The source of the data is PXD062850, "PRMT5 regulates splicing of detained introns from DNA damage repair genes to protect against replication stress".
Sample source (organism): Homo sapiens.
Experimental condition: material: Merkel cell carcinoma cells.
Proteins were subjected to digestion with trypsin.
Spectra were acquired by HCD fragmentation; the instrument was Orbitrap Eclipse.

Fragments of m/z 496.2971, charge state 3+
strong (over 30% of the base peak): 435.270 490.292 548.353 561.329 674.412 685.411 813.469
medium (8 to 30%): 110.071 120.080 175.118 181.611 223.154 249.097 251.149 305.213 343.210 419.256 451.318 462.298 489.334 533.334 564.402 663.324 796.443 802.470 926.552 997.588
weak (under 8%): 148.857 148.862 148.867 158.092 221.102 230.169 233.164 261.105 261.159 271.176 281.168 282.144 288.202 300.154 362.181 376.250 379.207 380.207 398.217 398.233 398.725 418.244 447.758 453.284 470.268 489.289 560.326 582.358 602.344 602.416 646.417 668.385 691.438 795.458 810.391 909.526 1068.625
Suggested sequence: [TMTpro]-NAALQHLFIR
Reliability: almost certain, 99%
Chemical formula: C62[13C]7H112N18[15N]2O16 | Mass error: -3.1 ppm | Protein match: PR domain zinc finger protein 10 (PRDM10, Q9NQV6) | Position in protein: 515-524 | Species: Homo sapiens | Measured neutral mass: 1485.869 Da
Fragment annotation: 175.118 (y1), 288.202 (y2), 435.270 (y3), 548.353 (y4), 685.411 (y5), 343.210 (y5²⁺), 813.469 (y6), 926.552 (y7), 997.588 (y8), 1068.625 (y9), 419.256 (b1), 490.292 (b2), 561.329 (b3), 674.412 (b4), 802.470 (b5), 470.268 (b6²⁺), 158.092 (y1-NH3), 271.176 (y2-NH3), 418.244 (y3-NH3), 668.385 (y5-NH3), 796.443 (y6-NH3), 398.725 (y6-NH3²⁺), 909.526 (y7-NH3), 462.298 (a2), 533.334 (a3), 646.417 (a4), 223.154 (HL-CO internal), 233.164 (LF-CO internal), 251.149 (HL internal), 261.159 (LF internal), 379.207 (LQH internal), 398.217 (HLF internal), 110.071 (H immonium), 120.080 (F immonium), 305.213 (whole tag)